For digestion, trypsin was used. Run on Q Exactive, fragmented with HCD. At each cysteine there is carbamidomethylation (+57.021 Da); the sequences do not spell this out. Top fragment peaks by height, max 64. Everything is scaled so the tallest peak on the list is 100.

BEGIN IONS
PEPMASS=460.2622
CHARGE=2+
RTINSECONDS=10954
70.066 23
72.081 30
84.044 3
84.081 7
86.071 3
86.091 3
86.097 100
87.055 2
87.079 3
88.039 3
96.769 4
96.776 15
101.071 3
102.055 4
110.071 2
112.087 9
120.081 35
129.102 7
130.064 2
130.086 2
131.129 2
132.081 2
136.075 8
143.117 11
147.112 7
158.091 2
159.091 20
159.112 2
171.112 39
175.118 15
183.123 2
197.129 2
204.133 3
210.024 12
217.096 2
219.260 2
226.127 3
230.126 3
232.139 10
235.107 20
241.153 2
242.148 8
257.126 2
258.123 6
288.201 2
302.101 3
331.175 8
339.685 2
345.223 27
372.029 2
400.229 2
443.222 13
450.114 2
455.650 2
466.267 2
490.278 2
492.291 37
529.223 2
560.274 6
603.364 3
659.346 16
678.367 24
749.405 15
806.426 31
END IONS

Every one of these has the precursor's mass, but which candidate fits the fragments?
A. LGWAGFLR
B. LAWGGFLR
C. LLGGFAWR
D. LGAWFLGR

D, peptide LGAWFLGR. b and y ion matches: 6 for A, 4 for B, 2 for C and 10 for D.

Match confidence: confident
What each peak is: 86.097 = Imm-L/I | 112.087 = Imm-R-NH3 | 120.081 = Imm-F | 143.117 = a2 | 158.091 = y1-NH3 | 159.091 = Imm-W | 171.112 = b2 | 175.118 = y1 | 230.126 = internal AW-CO | 232.139 = y2 | 242.148 = b3 | 258.123 = internal AW | 331.175 = y5-NH3++ | 339.685 = y5++ | 345.223 = y3 | 492.291 = y4 | 678.367 = y5 | 749.405 = y6 | 806.426 = y7